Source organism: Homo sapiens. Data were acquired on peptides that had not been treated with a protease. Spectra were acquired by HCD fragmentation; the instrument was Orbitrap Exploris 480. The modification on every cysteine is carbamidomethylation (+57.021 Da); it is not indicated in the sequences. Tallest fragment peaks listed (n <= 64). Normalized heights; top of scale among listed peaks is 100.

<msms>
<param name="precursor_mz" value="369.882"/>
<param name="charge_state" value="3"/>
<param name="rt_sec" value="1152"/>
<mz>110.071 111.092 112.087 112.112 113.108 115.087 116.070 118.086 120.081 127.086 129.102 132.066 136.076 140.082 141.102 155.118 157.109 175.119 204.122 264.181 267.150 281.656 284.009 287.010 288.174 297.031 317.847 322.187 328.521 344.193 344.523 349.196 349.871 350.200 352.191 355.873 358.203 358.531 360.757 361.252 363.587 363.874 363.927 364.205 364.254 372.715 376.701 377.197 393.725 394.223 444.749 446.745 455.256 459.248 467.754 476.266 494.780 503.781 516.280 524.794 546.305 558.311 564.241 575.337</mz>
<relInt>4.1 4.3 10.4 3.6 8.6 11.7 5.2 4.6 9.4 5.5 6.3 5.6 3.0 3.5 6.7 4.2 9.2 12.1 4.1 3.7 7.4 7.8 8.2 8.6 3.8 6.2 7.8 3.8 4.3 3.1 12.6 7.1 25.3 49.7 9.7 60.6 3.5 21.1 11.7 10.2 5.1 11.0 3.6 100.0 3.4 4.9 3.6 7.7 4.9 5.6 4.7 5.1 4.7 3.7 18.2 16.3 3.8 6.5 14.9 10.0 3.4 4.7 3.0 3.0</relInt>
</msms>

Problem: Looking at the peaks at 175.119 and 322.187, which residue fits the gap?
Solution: The gap is 147.068, which matches phenylalanine (F), residue mass 147.068.

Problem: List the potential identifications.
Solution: RGYRPRFR
How sure: almost certain, 98%

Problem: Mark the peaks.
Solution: [(175.119, "y1"), (322.187, "y2"), (575.337, "y4"), (288.174, "y4(2+)"), (476.266, "y7(2+)"), (317.847, "y7(3+)"), (377.197, "b3"), (267.150, "b4(2+)"), (393.725, "b6(2+)"), (157.109, "y1-18"), (558.311, "y4-17"), (467.754, "y7-17(2+)"), (349.196, "a3"), (363.874, "prec-18(3+)"), (364.205, "prec-17(3+)"), (112.087, "imm(R-17)"), (120.081, "imm(F)"), (136.076, "imm(Y)")]